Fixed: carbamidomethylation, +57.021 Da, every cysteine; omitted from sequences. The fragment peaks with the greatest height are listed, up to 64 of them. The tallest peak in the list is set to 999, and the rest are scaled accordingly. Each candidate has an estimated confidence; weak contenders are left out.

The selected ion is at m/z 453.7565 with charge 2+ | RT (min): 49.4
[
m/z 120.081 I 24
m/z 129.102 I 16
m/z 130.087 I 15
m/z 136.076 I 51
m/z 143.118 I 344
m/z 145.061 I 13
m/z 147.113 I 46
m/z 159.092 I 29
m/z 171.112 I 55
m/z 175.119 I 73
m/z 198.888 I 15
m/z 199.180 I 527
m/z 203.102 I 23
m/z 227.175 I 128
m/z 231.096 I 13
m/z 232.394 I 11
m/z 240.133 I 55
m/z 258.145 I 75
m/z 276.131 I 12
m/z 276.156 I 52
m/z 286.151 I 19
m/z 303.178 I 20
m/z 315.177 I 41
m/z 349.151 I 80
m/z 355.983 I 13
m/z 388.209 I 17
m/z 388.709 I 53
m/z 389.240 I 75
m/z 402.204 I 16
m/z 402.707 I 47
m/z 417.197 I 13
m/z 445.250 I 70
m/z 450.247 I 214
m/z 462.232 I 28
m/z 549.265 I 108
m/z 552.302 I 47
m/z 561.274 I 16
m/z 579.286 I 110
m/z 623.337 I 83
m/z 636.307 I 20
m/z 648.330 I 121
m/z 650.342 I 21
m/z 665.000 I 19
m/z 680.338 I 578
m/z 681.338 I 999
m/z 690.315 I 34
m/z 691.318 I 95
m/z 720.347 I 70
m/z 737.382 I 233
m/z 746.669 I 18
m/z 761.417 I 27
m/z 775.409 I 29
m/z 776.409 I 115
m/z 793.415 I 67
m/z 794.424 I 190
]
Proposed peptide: LLTEFQR (confidence 99%)
Elemental formula: C41H67N11O12
Calculated monoisotopic mass: 905.4971 Da
Precursor error: +1.5 ppm
Matched intensity: 36%
Bonds covered: 6 of 6
Neutral mass: 905.498 Da
Order not fixed by the main ion series: none
Annotation: imm F 120.081, y1+ 175.119, a2+ 199.180, b2+ 227.175, y2-NH3+ 286.151, y2+ 303.178, y6-H2O++ 388.209, precursor-NH3++ 445.250, y3+ 450.247, y4-H2O+ 561.274, y4+ 579.286, y5+ 680.338, y6-H2O+ 775.409, y6+ 793.415
Looks chimeric with: GLNAYLEK, 2+, precursor 454.25. Ions: y1+ 147.113, b2+ 171.112, y2+ 276.156, y3+ 389.240, y4+ 552.302, y5+ 623.337, y6+ 737.382

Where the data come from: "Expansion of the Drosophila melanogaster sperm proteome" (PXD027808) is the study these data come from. The specimen is from Drosophila melanogaster. Proteomic analysis of sperm isolated from seminal vesicles of Drosophila melanogaster males to expand the sperm proteome. Sperm came from 7-day-old virgin and mated males, about 300 males pooled per replicate, with two biological replicates per condition planned. Sample details: strain: w1118; material: sperm from seminal vesicles; time: 7 days old; medium: cornmeal medium. Protease used: trypsin. Instrument | Q Exactive.